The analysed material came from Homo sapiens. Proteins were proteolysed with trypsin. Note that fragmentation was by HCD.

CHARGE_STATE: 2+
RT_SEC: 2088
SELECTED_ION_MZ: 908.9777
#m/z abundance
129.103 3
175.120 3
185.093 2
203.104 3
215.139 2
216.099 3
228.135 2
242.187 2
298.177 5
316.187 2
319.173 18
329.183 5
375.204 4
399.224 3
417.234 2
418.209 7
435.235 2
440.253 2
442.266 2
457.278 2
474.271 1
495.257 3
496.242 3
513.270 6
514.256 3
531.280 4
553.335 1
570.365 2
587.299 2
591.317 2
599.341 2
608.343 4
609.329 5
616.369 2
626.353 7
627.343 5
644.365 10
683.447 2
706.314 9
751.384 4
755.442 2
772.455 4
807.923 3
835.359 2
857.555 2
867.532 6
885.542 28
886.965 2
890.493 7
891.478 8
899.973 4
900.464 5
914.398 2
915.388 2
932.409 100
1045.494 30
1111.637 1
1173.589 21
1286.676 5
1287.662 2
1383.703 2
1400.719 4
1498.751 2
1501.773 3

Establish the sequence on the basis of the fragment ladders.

Precursor m/z 908.9777 at 2+ works out to 1815.941 Da neutral mass.

Reading the y ions from the C-terminus, with water plus a proton (19.018) as the start:
y1 175.120: +156.102 = R
y3 319.173: +144.053 = perhaps G + S (order unknown)
y ion 706.314: +387.141 = a stretch that the mass alone does not identify
y ion 835.359: +129.045 = E
y ion 932.409: +97.050 = P
y ion 1045.494: +113.085 = L/I
y ion 1173.589: +128.095 = K
y ion 1286.676: +113.087 = L/I
y ion 1400.719: +114.043 = N
y ion 1501.773: +101.054 = T
Mass difference, last y ion to MH+: 315.18 = a stretch that the mass alone does not identify

b ions in order from the N-terminus, measured from a proton (1.007):
b2 203.104: +202.097 = perhaps A + M, or T + T (order unknown)
b3 316.187: +113.083 = L/I
b4 417.234: +101.047 = T
b5 531.280: +114.046 = N
b6 644.365: +113.085 = L/I
b7 772.455: +128.090 = K
b8 885.542: +113.087 = L/I
b10 1111.637: +226.095 = perhaps E + P (order unknown)

Putting the steps together: (202.097 Da)LTNLKLPE(387.141 Da)(144.053 Da)R. This is not a full sequence. L stands for leucine or isoleucine, which have the same mass.

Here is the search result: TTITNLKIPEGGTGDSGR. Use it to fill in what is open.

- TT: calculated 202.095, observed 202.097
- GGTGD: calculated 387.139, observed 387.141
- SG: calculated 144.053, observed 144.053
Total: 1815.933 Da calculated, 1815.941 Da from the precursor.

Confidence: 99%
Annotated peaks:
* 175.12 = y_1
* 185.09 = b_2-H2O
* 203.10 = b_2
* 215.14 = internal TI
* 216.10 = internal TN
* 228.14 = internal NL
* 242.19 = internal LK
* 298.18 = b_3-H2O
* 316.19 = b_3
* 319.17 = y_3
* 329.18 = internal ITN
* 399.22 = b_4-H2O
* 417.23 = b_4
* 442.27 = internal ITNL
* 457.28 = internal TNLK
* 513.27 = b_5-H2O
* 514.26 = b_5-NH3
* 531.28 = b_5
* 587.30 = y_12^2+
* 616.37 = a_6
* 626.35 = b_6-H2O
* 627.34 = b_6-NH3
* 644.37 = b_6
* 706.31 = y_8
* 751.38 = y_15^2+
* 772.46 = b_7
* 807.92 = y_16^2+
* 835.36 = y_9
* 867.53 = b_8-H2O
* 885.54 = b_8
* 899.97 = p-H2O^2+
* 900.46 = p-NH3^2+
* 914.40 = y_10-H2O
* 915.39 = y_10-NH3
* 932.41 = y_10
* 1045.49 = y_11
* 1111.64 = b_10
* 1173.59 = y_12
* 1286.68 = y_13
* 1383.70 = y_14-NH3
* 1400.72 = y_14
* 1501.77 = y_15